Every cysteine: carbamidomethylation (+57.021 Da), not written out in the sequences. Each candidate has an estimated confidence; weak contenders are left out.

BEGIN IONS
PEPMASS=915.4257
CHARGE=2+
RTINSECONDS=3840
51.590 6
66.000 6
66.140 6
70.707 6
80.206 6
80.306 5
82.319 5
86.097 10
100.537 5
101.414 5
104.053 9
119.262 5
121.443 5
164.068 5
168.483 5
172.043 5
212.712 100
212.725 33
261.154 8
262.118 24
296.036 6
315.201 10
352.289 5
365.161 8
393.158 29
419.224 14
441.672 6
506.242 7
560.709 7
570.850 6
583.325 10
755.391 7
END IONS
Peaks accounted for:
261.154	y3 +GGK
419.224	y5 +GT
262.118	b2 +NF
393.158	b3 +M
506.242	b4 +I
365.161	a3
86.097	L/I immonium
104.053	M immonium
Suggested sequence: NFMIQGGDFTKGDGTGGK
How sure: very likely, 90%
Modified residues: none
Molecular formula: C78H120N22O27S
Theoretical neutral mass: 1828.8414 Da
Protein: Peptidyl-prolyl cis-trans isomerase (CNAG_03486, J9VTG3)
Species: Cryptococcus neoformans
Residues whose order the peaks leave open: N1-F2, Q5-D13, G14-T15, G16-K18

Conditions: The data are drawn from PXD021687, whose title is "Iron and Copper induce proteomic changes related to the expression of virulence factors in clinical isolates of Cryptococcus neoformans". The sample was taken from Cryptococcus neoformans VNI. Recorded for this sample: strain: clinical isolate 2807 (VNI); material: cytoplasmic protein extract of yeast cells; medium: minimal medium. Cleaved with trypsin. Mass spectrometer: Q Exactive HF.